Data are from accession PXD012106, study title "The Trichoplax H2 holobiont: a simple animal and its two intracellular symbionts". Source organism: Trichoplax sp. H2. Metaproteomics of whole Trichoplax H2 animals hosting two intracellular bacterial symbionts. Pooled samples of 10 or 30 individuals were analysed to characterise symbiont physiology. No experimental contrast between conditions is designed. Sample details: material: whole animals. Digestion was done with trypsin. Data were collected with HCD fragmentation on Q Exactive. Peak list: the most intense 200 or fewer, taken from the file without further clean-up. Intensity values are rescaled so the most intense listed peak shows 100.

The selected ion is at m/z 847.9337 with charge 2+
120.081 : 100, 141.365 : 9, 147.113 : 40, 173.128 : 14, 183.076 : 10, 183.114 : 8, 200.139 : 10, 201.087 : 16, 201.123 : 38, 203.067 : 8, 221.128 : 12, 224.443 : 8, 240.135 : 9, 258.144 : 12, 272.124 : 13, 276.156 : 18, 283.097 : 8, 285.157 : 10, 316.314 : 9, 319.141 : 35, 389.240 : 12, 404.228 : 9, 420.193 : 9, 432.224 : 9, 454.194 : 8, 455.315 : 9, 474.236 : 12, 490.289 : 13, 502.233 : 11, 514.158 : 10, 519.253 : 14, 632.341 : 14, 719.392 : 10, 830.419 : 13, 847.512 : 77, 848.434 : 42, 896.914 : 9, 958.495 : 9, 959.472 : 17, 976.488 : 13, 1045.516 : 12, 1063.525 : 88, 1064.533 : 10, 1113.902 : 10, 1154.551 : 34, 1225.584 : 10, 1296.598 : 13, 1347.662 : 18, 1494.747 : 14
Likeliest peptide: VTFGNLSQETQTIEK
Confidence: very high
Elemental formula: C73H119N19O27 | Calculated mass: 1693.8523 Da | Mass error: +0.3 ppm | Bonds covered: 9 of 14 | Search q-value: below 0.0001 | Observed mass: 1693.853 Da | Residues whose order the peaks leave open: V1-T2, G4-N5, S7-E9, T10-Q11
Annotation:
ion	m/z
imm(F)	120.081
y1	147.113
a2	173.128
b2-H2O	183.114
b2	201.123
y2-H2O	258.144
y2	276.156
internal GNL	285.157
internal FGN	319.141
y3	389.240
internal FGNL	432.224
y4	490.289
b5-NH3	502.233
b5	519.253
b6	632.341
y6	719.392
y8-H2O	958.495
y8-NH3	959.472
b9	976.488
y9-H2O	1045.516
y9	1063.525
y9 isotope	1064.533
y12	1347.662
y13	1494.747